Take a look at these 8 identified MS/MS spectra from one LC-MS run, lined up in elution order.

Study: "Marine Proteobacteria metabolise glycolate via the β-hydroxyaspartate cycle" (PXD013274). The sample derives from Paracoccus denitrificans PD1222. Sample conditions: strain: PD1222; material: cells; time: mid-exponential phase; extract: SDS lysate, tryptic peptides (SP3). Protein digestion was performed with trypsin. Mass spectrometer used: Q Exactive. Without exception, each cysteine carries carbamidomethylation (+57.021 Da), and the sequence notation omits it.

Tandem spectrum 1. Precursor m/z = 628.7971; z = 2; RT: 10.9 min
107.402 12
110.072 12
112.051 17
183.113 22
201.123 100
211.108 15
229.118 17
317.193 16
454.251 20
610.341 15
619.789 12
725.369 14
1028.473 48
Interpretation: EVSDTDGVHAAR
Certainty: 90%
Precursor neutral mass: 1255.580 Da
What each peak is: a2 at 201.12, y10 at 1028.47, y4 at 454.25, b2 at 229.12, y3 at 317.19, y6 at 610.34, b2-H2O at 211.11, y7 at 725.37, immonium H at 110.07, precursor-H2O^2 at 619.79

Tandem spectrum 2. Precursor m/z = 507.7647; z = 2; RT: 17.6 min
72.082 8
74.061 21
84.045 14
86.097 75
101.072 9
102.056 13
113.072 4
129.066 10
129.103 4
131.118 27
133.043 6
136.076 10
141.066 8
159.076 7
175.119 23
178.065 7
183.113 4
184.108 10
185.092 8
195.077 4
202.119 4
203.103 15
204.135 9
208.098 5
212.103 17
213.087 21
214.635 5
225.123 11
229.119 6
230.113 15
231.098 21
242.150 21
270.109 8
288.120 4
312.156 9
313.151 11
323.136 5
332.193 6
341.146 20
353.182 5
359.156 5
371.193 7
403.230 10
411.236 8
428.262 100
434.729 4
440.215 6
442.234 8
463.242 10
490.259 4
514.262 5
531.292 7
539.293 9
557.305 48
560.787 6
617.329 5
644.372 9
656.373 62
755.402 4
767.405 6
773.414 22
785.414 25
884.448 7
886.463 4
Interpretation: AGTEVEPGVR
Certainty: 99%
Precursor neutral mass: 1013.515 Da
What each peak is: y4 at 428.26, y6 at 656.37, y5 at 557.31, y7 at 785.41, y1 at 175.12, int TE-H2O at 213.09, immonium T at 74.06, int TE at 231.10, b4-H2O at 341.15, b3-H2O at 212.10, b3 at 230.11, int TE-CO at 203.10, immonium E-H2O at 84.05, immonium E at 102.06, b2 at 129.07, y9-H2O^2 at 463.24, y5-H2O at 539.29, a2 at 101.07, y4-NH3 at 411.24, int GT-H2O at 141.07, int GTE-H2O at 270.11, immonium V at 72.08, int GT at 159.08, int EV at 229.12, y7-H2O at 767.41, b5-H2O at 440.22, b4 at 359.16, y8-H2O^2 at 434.73, int GTE at 288.12, y8 at 886.46, a3 at 202.12
Likely interfering peptide: LQELQAQGK (2+, m/z 507.78): y2 at 204.14, b2 at 242.15, y3 at 332.19, b3 at 371.19, y4 at 403.23, y5 at 531.29, y6 at 644.37, y7 at 773.41

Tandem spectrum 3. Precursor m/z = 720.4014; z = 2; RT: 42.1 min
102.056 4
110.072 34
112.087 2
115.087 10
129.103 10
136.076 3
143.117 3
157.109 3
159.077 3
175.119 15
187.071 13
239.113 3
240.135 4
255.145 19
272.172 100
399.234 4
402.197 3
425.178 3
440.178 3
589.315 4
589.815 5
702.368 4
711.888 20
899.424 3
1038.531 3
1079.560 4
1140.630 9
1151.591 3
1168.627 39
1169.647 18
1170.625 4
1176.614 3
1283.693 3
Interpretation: RLEAQGLAISEPR
Certainty: 90%
Precursor neutral mass: 1438.788 Da
What each peak is: y2 at 272.17, b11 at 1168.63, precursor-NH3^2 at 711.89, y2-NH3 at 255.15, y1 at 175.12, a11 at 1140.63, b3 at 399.23, y11 at 1170.63, immonium E at 102.06, b11-NH3 at 1151.59, y1-H2O at 157.11, y12 at 1283.69, immonium R-NH3 at 112.09

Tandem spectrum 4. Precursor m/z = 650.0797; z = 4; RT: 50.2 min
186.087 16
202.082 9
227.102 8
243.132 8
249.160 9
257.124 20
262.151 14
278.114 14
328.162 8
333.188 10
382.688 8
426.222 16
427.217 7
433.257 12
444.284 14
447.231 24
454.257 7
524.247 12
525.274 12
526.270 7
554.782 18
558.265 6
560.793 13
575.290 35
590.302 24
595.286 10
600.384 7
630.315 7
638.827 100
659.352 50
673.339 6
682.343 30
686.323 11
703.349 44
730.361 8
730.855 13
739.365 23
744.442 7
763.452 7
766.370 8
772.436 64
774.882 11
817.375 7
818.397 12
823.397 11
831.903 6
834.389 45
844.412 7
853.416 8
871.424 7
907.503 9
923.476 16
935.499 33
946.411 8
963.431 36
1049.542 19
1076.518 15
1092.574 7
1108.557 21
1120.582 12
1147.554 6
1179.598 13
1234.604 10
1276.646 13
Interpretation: IYRPEIYNANSPAGQCYRPSLK
Certainty: 99%
Precursor neutral mass: 2596.290 Da
What each peak is: y11^2 at 638.83, b6 at 772.44, b5 at 659.35, b7 at 935.50, y12^2 at 682.34, y10^2 at 590.30, y13^2 at 739.37, y9 at 1108.56, b8 at 1049.54, y9^2 at 554.78, y11^3 at 426.22, y7 at 923.48, int NA at 186.09, int YN at 278.11, y4 at 444.28, b9^2 at 560.79, y10 at 1179.60, y13-NH3^2 at 730.86, y11 at 1276.65, b8^2 at 525.27, b3 at 433.26, b9 at 1120.58, y15-NH3^2 at 823.40, y14^2 at 774.88, a2 at 249.16, a7 at 907.50, int NS at 202.08, int PE at 227.10, y13-H2O^2 at 730.36, int EI at 243.13, y14-NH3^2 at 766.37, y6 at 763.45, a6 at 744.44, y5 at 600.38, y8^2 at 526.27, y11-NH3^2 at 630.32, y15^2 at 831.90, y12-H2O^2 at 673.34
Likely interfering peptide: AANAGGVATSALEMQQNASR (3+, m/z 649.65): b3 at 257.12, y2 at 262.15, b4 at 328.16, y3 at 333.19, y4 at 447.23, y5 at 575.29, y6 at 703.35, y7 at 834.39, b11 at 871.42, y8 at 963.43, y9 at 1076.52, y10 at 1147.55

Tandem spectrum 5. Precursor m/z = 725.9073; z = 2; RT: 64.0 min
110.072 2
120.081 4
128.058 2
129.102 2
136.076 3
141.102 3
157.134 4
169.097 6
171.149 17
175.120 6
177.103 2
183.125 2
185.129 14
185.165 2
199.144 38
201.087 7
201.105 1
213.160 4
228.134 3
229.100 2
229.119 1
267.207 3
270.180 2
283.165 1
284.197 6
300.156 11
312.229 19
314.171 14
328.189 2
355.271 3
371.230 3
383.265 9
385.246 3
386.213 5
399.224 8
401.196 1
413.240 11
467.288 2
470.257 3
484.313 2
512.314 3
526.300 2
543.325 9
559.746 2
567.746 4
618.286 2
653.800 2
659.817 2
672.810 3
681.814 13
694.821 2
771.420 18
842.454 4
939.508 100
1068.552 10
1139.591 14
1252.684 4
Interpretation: VVIAEPAPMPTAVR
Certainty: 99%
Precursor neutral mass: 1449.800 Da
What each peak is: y9 at 939.51, b2 at 199.14, b3 at 312.23, y7 at 771.42, a2 at 171.15, int IA at 185.13, int IAE at 314.17, y11 at 1139.59, int VIAE at 413.24, y10 at 1068.55, y5 at 543.33, b4 at 383.27, int AE at 201.09, int VIA at 284.20, y1 at 175.12, int PA at 169.10, y7^2 at 386.21, y8 at 842.45, int IA-CO at 157.13, int VI at 213.16, y12 at 1252.68, b5 at 512.31, int PA-CO at 141.10, a4 at 355.27, y9^2 at 470.26, int VI-CO at 185.17, a5 at 484.31, y5-NH3 at 526.30, int PM at 229.10, int PM-CO at 201.11

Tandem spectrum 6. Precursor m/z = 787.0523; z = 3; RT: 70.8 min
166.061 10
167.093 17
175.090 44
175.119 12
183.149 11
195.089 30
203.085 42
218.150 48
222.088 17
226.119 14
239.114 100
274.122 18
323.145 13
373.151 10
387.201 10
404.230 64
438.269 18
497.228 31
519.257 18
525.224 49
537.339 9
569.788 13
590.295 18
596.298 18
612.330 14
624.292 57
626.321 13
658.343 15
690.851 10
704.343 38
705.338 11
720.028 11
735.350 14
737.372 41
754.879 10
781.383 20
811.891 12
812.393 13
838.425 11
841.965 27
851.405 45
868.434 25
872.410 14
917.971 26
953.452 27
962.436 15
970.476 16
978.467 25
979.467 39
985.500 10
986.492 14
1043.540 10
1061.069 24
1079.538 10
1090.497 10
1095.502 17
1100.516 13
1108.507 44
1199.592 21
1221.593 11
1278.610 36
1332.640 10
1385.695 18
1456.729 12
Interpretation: AMANHVLTDKGLEQFNADWAK
Certainty: 99%
Precursor neutral mass: 2358.135 Da
What each peak is: y3 at 404.23, b6 at 624.29, b5 at 525.22, y2 at 218.15, y7 at 851.41, a2 at 175.09, y9 at 1108.51, b2 at 203.09, b7 at 737.37, y8 at 979.47, y6 at 704.34, y11 at 1278.61, a5 at 497.23, b9 at 953.45, y16^2 at 917.97, b18^2 at 978.47, y15^2 at 868.43, precursor-NH3^3 at 781.38, y4 at 519.26, a6 at 596.30, b3 at 274.12, y5 at 590.30, y8-NH3 at 962.44, y17^2 at 986.49, y14^2+i at 812.39, b11^2 at 569.79, int ANH at 323.15, y14^2 at 811.89, b8 at 838.43, y10 at 1221.59, b14^2 at 754.88, y3-NH3 at 387.20, int ADW at 373.15, y9-H2O at 1090.50, b13^2 at 690.85

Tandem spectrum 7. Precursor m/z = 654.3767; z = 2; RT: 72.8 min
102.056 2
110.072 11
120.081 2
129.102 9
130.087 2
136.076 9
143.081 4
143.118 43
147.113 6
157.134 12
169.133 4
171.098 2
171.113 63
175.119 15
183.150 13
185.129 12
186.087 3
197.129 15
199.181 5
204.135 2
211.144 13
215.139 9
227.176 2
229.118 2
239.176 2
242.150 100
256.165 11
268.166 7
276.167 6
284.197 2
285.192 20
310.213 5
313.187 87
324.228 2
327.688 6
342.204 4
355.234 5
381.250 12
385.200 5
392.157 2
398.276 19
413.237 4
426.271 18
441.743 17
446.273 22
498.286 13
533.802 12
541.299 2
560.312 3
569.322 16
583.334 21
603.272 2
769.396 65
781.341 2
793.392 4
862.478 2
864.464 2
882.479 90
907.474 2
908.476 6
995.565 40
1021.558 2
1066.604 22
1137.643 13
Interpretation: GLAAILDAHGLTR
Certainty: 99%
Precursor neutral mass: 1306.739 Da
What each peak is: b3 at 242.15, y8 at 882.48, b4 at 313.19, y7 at 769.40, b2 at 171.11, a2 at 143.12, y9 at 995.57, y4 at 446.27, y10 at 1066.60, y5 at 583.33, a4 at 285.19, a5 at 398.28, b5 at 426.27, y8^2 at 441.74, y11^2 at 569.32, y1 at 175.12, int LT-H2O at 197.13, y9^2 at 498.29, y11 at 1137.64, int LA at 185.13, int LA-CO at 157.13, y10^2 at 533.80, int LAA at 256.17, immonium H at 110.07, int LT at 215.14, y6^2 at 327.69, y2 at 276.17, int IL-CO at 199.18, y7^2 at 385.20, int AILD at 413.24, int AA at 143.08, int ILD at 342.20, y11-H2O^2 at 560.31, b9 at 862.48, int IL at 227.18, int LD at 229.12, y8-H2O at 864.46

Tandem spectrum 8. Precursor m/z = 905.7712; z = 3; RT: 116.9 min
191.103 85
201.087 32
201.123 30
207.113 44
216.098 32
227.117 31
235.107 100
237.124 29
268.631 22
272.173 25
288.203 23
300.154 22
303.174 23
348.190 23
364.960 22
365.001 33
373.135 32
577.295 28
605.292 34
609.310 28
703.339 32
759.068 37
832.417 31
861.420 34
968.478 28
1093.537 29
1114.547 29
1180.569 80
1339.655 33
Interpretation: AYLEGAAGVFNSQAGVSATAFHFVETA
Certainty: 90%
Precursor neutral mass: 2714.292 Da
What each peak is: b2 at 235.11, y2 at 191.10, b12 at 1180.57, a2 at 207.11, b6 at 605.29, y6 at 703.34, int SQ at 216.10, b9 at 832.42, b11 at 1093.54, a6 at 577.30, b3 at 348.19, int LEG at 300.15